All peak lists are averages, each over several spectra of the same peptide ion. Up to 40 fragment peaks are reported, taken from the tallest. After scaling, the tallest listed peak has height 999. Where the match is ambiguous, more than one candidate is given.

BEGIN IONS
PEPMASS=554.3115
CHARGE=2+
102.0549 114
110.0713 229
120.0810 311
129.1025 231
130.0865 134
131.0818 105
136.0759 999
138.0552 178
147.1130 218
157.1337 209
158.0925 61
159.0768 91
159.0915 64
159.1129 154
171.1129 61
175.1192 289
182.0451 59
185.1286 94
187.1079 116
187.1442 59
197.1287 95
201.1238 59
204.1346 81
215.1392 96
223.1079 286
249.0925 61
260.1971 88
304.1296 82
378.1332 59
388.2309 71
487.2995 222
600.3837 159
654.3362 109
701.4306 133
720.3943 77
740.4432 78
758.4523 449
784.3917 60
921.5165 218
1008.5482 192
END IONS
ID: VSYGTIVNVR, 99%
Calculated mass: 1106.6084 Da
From protein: Outer membrane lipoprotein SlyB (slyB, P0A905)
Residues: 40-49
Order not shown by the fragments: N8-V9
Ions assigned:
175.1192 y1
388.2309 y3
487.2995 y4
600.3837 y5
701.4306 y6
758.4523 y7
921.5165 y8
1008.5482 y9
187.1079 b2
720.3943 b7
158.0925 y1-NH3
740.4432 y7-H2O
159.1129 a2
131.0818 int. GT-CO
159.0768 int. GT
187.1442 int. TI-CO
197.1287 int. TI-H2O
215.1392 int. TI
136.0759 Imm-Y

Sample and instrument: Taxon: Escherichia coli. Tandem mass spectra were obtained by HCD.